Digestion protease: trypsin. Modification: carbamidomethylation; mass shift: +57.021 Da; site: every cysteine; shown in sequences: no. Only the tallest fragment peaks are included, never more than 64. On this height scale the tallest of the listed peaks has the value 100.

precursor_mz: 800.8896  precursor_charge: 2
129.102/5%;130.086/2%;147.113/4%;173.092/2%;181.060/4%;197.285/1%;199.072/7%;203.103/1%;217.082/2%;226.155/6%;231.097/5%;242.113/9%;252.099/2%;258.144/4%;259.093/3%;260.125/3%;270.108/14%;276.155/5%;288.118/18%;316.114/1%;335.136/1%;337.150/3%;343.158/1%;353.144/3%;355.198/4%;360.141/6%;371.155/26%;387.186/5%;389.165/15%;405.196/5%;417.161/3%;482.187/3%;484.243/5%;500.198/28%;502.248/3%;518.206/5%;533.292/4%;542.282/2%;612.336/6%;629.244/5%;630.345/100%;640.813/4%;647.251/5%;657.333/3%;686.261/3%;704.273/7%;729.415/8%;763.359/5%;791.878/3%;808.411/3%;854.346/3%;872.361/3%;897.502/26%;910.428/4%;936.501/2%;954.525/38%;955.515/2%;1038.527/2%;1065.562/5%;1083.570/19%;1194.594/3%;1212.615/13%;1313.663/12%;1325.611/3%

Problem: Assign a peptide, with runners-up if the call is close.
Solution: TEEPKQEEKPEEK
Conf.: almost certain

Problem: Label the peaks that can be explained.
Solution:
147.113 y1
276.155 y2
405.196 y3
502.248 y4
630.345 y5
231.097 b2
360.141 b3
1325.611 b11
129.102 y1-H2O
130.086 y1-NH3
258.144 y2-H2O
387.186 y3-H2O
484.243 y4-H2O
612.336 y5-H2O
203.103 a2
791.878 parent-H2O++
355.198 internal EPK

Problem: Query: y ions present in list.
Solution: y1, y2, y3, y4 and y5.

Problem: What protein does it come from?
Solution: Calpain catalytic domain-containing protein (SMACR_06666, A0A8S8ZWA1), residues 678 to 690.

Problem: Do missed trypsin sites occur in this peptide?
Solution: 1 altogether: after K5.

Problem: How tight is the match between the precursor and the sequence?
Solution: A theoretical m/z of 800.8887 puts the error at +1.2 ppm.